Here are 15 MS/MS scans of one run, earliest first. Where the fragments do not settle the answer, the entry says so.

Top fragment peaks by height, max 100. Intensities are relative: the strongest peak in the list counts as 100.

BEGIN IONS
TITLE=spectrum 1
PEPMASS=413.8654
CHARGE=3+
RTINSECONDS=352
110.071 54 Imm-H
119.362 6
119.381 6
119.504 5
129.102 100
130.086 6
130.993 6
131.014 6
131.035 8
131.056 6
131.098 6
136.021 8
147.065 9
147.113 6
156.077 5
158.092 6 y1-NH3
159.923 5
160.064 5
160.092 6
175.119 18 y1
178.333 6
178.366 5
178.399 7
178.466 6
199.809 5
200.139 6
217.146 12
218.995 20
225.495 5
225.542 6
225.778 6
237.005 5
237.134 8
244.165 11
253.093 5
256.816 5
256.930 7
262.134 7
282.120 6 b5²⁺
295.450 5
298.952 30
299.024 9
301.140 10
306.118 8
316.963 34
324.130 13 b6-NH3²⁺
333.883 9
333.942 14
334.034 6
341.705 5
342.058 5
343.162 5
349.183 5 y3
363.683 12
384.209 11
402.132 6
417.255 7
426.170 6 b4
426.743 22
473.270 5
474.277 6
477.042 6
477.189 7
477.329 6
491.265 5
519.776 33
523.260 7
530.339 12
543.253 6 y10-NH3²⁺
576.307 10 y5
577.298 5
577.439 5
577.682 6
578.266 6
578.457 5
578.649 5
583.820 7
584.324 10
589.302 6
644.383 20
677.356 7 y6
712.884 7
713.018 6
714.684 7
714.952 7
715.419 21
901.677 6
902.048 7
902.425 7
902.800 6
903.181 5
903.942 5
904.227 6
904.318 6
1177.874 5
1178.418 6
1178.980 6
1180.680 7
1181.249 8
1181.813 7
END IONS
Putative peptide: HSSNHTNISSR
Confidence: moderate, 65%

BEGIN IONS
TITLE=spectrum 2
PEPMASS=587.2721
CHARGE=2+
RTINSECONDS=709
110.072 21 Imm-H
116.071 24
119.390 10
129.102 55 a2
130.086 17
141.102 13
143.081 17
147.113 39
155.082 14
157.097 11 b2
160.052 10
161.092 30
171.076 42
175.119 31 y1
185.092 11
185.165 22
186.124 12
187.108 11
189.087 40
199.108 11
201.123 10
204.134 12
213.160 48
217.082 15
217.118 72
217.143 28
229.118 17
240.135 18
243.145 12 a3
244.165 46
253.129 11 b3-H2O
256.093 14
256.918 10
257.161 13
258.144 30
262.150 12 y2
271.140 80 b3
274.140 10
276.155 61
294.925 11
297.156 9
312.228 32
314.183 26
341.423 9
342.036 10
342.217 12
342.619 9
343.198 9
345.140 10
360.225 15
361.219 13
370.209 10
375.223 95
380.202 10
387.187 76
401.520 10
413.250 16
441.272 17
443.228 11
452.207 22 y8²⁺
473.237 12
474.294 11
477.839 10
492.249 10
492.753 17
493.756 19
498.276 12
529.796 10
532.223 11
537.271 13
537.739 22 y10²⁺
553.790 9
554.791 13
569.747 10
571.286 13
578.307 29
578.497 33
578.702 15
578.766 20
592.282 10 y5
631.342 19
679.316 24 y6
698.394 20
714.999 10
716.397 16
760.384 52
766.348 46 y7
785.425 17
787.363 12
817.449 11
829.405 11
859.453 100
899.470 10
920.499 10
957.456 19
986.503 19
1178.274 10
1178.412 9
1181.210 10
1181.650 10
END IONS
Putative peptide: VGNHSSGSWSR
Confidence: high, 95%
Theoretical neutral mass: 1172.5323 Da | Error: -2.2 ppm | Taxon: Phaffia rhodozyma

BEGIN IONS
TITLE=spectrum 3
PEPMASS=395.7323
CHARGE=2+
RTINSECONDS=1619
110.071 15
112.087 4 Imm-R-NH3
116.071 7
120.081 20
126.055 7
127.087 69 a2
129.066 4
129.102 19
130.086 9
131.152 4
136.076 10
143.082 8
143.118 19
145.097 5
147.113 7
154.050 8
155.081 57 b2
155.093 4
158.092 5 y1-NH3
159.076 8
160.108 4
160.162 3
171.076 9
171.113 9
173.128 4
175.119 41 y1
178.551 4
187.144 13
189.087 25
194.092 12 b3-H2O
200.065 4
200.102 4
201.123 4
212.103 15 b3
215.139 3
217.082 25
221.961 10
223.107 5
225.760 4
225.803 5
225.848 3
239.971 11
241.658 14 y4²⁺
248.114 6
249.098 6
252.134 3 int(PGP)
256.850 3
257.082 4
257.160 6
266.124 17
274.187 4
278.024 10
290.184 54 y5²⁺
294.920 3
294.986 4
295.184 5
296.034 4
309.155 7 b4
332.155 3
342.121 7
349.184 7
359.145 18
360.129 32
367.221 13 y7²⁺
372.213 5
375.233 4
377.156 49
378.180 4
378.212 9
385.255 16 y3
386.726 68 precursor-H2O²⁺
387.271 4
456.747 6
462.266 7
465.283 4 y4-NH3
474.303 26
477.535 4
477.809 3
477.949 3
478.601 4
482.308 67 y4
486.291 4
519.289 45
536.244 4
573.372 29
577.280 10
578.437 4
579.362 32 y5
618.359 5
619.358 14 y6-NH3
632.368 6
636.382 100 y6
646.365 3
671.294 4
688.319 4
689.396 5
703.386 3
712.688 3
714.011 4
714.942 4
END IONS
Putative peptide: GPGPPPLR
Confidence: high, 90%
Theoretical neutral mass: 789.4497 Da | Error: +0.4 ppm | Taxon: Phaffia rhodozyma

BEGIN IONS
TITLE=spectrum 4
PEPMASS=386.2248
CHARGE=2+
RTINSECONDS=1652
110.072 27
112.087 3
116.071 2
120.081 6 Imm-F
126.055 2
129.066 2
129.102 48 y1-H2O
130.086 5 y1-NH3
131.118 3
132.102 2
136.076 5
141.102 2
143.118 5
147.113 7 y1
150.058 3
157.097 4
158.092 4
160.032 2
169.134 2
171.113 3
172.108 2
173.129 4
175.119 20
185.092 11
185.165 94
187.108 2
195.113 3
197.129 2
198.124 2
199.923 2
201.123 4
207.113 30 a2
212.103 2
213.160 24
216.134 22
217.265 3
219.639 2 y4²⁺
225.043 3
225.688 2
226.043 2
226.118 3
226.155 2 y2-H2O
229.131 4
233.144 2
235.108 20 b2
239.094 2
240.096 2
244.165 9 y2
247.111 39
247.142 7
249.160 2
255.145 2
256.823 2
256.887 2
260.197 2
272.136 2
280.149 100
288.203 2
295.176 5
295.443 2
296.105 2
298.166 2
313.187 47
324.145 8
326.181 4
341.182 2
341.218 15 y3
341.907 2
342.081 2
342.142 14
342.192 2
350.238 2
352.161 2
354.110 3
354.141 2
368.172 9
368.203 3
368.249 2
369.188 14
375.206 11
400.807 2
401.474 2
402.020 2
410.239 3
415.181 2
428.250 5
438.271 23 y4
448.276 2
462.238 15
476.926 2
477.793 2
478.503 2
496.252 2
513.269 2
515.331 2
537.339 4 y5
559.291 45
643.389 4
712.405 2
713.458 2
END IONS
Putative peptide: SFVPPPK
Confidence: moderate, 80%

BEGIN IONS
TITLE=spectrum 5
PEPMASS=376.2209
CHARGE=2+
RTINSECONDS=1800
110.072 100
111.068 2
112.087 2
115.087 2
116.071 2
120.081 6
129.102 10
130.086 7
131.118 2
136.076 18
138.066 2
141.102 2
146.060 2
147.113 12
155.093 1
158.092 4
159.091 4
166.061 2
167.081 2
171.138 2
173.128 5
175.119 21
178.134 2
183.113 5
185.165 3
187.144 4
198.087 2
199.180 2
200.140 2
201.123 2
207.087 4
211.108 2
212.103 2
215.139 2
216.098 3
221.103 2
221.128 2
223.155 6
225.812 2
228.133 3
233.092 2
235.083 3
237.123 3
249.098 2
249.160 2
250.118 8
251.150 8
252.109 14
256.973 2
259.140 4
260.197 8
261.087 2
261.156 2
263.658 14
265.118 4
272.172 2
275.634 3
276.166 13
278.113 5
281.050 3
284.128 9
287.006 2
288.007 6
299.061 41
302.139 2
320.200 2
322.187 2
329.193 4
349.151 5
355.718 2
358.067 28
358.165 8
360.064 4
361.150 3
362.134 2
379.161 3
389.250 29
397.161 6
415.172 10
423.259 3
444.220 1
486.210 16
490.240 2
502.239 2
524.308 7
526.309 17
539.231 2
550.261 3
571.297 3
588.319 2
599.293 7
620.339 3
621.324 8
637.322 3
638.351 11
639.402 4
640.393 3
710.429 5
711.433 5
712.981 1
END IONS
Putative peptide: none found
Seems to contain ions of: HNYALHLTR (3+, m/z 375.54): 175.119 -> y1, 252.109 -> b2, 276.166 -> y2, 389.250 -> y3, 415.172 -> b3, 486.210 -> b4, 526.309 -> y4, 599.293 -> b5, 710.429 -> y6

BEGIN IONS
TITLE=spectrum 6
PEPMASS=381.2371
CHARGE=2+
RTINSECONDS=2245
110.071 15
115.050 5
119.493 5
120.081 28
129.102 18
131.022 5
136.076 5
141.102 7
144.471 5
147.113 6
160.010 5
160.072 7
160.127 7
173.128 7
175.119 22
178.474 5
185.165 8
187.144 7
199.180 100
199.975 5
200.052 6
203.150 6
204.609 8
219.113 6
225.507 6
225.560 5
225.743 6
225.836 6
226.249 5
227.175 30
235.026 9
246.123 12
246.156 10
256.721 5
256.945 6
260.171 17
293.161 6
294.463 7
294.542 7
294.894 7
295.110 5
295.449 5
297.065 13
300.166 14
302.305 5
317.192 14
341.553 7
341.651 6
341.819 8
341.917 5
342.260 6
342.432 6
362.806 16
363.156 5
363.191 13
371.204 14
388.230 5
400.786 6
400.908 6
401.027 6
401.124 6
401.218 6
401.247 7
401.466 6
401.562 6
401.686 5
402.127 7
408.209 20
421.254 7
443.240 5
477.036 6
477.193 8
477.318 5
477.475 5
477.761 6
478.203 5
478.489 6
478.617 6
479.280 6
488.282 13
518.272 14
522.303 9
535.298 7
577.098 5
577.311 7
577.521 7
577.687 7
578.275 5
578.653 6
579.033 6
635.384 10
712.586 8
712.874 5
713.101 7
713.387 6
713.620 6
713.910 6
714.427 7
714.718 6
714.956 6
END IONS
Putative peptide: no reliable match

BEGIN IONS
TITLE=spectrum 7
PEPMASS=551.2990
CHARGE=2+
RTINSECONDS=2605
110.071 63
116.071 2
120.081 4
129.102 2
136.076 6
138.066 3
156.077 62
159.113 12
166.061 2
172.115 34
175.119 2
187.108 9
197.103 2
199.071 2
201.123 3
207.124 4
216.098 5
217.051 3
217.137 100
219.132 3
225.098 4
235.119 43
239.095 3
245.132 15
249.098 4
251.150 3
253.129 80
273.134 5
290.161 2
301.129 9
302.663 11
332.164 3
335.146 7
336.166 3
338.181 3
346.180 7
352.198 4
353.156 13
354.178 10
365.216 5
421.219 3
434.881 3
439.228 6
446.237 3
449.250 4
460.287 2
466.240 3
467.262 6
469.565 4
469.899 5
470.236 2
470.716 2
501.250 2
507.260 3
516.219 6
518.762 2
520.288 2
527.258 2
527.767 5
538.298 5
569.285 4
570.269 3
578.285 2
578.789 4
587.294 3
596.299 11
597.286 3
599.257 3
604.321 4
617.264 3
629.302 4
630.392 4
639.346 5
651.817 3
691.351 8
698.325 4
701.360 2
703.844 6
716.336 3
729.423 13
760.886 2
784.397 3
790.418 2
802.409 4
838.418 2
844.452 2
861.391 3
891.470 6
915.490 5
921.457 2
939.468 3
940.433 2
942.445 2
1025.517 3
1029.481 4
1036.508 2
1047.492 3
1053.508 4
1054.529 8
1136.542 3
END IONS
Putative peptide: unidentified

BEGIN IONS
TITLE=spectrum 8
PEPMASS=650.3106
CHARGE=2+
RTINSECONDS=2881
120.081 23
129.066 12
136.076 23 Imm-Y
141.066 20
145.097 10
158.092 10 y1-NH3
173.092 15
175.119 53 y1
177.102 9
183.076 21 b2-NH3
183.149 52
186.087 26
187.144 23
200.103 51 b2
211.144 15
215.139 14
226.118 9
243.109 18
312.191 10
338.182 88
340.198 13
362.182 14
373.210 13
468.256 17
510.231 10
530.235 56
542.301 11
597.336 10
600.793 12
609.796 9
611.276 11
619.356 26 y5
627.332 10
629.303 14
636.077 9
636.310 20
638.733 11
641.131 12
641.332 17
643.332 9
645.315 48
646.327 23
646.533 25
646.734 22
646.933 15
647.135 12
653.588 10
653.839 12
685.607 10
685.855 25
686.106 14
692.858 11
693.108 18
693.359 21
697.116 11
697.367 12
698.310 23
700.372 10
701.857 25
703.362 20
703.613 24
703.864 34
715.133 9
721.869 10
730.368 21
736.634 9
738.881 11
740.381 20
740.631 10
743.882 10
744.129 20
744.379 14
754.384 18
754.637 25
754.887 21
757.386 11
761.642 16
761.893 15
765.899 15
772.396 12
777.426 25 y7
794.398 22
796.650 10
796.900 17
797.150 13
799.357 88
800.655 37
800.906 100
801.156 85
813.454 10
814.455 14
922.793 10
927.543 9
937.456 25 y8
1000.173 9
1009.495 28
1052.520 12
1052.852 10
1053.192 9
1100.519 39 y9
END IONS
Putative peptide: AQYC[Carbamidomethyl]GTPYLAR
Confidence: high, 85%
Theoretical neutral mass: 1298.6078 Da | Error: -0.9 ppm | Taxon: Phaffia rhodozyma

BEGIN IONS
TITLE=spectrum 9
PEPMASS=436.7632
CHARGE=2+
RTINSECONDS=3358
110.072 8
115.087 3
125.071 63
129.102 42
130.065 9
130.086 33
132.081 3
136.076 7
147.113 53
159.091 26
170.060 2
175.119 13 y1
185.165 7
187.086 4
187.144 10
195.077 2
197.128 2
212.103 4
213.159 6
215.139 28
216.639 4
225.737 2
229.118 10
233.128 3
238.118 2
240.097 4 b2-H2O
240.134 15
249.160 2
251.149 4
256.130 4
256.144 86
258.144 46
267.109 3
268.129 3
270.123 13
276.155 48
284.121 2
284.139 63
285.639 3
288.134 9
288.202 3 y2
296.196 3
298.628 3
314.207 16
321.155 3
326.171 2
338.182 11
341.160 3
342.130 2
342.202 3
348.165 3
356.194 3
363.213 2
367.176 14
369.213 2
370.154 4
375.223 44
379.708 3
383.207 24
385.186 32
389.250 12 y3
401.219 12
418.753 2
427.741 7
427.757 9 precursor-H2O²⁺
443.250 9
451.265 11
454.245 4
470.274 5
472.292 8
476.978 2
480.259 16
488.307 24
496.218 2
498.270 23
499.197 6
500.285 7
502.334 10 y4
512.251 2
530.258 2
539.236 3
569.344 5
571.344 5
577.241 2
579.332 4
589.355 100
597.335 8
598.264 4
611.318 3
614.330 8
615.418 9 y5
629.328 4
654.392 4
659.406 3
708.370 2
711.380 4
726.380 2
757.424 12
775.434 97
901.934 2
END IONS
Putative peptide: QELLTLR
Confidence: moderate, 65%

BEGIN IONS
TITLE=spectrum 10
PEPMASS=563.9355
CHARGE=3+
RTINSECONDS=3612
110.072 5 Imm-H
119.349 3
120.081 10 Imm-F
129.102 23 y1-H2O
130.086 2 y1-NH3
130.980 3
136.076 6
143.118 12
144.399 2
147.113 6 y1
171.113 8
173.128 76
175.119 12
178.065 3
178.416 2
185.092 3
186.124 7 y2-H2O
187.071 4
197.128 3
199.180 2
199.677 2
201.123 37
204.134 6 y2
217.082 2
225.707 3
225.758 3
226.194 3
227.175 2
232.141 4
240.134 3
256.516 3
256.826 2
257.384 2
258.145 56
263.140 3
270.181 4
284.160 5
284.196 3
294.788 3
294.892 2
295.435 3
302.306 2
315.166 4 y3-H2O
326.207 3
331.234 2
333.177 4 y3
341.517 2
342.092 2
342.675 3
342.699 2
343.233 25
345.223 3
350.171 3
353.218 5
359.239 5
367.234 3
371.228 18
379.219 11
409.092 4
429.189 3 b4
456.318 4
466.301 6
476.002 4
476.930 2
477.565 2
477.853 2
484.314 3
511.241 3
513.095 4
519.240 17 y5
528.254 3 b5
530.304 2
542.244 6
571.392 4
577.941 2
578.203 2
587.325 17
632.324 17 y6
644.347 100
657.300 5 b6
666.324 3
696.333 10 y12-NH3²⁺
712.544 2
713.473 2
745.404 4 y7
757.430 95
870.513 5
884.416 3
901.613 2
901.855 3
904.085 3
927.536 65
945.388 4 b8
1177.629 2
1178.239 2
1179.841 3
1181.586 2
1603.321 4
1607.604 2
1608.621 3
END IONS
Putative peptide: GSHFVEC[Carbamidomethyl]QLLGEEGK
Confidence: high, 90%
Theoretical neutral mass: 1688.7828 Da | Error: +1.1 ppm | Taxon: Phaffia rhodozyma

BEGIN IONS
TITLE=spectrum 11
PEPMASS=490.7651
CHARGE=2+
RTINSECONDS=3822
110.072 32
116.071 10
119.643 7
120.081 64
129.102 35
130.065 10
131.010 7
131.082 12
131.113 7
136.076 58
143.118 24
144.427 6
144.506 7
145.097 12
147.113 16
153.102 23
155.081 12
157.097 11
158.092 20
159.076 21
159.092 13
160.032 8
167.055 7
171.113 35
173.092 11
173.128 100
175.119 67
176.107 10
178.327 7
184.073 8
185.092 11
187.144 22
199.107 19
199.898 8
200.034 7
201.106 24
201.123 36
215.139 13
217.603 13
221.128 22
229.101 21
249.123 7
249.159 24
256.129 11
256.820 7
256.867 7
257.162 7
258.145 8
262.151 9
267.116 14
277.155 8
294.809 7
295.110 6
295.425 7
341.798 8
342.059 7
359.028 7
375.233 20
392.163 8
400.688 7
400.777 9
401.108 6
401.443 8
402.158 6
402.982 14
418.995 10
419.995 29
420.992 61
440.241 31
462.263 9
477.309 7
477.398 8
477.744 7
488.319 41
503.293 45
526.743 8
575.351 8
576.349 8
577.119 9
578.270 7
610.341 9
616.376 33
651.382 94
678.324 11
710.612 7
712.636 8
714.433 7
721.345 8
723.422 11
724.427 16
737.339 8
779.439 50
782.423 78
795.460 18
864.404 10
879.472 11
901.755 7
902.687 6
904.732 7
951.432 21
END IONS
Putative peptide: unassigned

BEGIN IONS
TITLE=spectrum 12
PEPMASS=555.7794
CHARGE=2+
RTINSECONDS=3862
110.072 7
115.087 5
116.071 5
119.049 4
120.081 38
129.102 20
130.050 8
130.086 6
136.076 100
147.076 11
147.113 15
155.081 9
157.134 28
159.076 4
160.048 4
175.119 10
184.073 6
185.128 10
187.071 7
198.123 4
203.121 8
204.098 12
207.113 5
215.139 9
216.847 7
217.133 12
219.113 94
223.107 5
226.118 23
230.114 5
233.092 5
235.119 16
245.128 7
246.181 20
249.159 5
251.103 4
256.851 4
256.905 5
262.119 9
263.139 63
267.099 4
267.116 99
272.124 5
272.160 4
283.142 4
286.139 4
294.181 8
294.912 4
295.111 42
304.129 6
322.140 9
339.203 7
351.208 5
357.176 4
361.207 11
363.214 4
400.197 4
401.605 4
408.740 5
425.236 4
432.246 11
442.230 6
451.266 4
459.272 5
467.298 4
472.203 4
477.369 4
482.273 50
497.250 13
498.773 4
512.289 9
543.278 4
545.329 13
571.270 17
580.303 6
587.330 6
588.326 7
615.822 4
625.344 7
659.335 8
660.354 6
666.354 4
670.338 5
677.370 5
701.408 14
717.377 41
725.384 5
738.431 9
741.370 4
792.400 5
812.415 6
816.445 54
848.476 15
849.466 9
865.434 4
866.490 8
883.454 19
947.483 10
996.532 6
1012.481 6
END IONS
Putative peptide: no confident match
Seems to contain ions of: ALYSAYIASHHLYR (3+, m/z 555.62): 175.119 -> y1, 185.128 -> b2, 451.266 -> y3, 588.326 -> y4, 725.384 -> y5, 812.415 -> y6, 883.454 -> y7, 996.532 -> y8

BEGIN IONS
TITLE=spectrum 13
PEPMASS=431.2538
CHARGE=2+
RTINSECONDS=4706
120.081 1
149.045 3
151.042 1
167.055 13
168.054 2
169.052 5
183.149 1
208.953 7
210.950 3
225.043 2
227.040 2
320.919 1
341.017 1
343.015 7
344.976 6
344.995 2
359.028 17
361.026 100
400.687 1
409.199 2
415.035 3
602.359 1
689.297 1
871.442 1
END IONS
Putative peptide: no reliable match

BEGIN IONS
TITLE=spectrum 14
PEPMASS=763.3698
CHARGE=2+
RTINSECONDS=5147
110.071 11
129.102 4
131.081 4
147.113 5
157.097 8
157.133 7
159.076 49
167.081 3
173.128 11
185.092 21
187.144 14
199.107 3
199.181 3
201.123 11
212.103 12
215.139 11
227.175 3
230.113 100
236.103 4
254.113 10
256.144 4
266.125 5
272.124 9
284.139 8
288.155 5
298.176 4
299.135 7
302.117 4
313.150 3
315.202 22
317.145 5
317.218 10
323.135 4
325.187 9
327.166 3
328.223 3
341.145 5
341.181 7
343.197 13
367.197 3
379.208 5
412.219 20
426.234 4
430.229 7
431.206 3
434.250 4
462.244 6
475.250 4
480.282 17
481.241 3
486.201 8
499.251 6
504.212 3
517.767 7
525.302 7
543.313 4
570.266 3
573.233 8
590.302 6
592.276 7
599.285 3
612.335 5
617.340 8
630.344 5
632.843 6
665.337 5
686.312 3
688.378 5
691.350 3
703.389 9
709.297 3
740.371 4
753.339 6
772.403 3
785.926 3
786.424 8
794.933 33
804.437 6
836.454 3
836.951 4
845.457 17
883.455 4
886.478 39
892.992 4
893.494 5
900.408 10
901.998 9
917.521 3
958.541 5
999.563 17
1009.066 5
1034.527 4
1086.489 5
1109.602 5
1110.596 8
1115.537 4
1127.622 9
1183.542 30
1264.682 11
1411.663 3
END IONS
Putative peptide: unknown
Seems to contain ions of: TGAISISPSSMTLLTPNLHQLPTAHYGLK (4+, m/z 762.91): 147.113 -> y1, 159.076 -> b2, 230.113 -> b3, 317.218 -> y3, 343.197 -> b4, 430.229 -> b5, 480.282 -> y4, 543.313 -> b6, 617.340 -> y5, 630.344 -> b7, 688.378 -> y6, 886.478 -> y8, 999.563 -> y9, 1127.622 -> y10, 1264.682 -> y11

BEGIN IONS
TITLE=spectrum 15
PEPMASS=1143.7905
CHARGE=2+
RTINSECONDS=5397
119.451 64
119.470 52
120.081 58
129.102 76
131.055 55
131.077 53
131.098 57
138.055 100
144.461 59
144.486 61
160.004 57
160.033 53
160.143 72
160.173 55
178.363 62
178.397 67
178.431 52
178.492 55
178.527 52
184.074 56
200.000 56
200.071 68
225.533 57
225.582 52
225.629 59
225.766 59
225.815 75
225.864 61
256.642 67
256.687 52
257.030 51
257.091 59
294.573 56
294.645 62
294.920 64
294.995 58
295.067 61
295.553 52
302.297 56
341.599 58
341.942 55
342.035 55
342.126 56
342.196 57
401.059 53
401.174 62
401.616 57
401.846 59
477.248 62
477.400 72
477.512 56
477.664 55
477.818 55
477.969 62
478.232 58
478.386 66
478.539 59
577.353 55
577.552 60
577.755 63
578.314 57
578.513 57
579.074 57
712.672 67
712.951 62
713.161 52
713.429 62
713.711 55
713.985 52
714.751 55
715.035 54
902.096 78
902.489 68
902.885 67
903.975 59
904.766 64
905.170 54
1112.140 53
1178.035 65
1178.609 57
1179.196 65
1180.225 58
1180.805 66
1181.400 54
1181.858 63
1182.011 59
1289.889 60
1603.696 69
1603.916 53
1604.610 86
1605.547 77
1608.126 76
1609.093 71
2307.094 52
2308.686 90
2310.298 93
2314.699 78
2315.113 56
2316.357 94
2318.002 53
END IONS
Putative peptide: no reliable match

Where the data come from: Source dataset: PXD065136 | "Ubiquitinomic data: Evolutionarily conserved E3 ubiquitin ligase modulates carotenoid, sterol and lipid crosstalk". The sample originates from Phaffia rhodozyma. Sample details: strain: CBS 6938; material: cells; time: 12 h culture; extract: K-ε-GG ubiquitin remnant peptide enrichment. The proteins were cleaved with trypsin. Instrument = Q Exactive HF-X; fragmentation = HCD.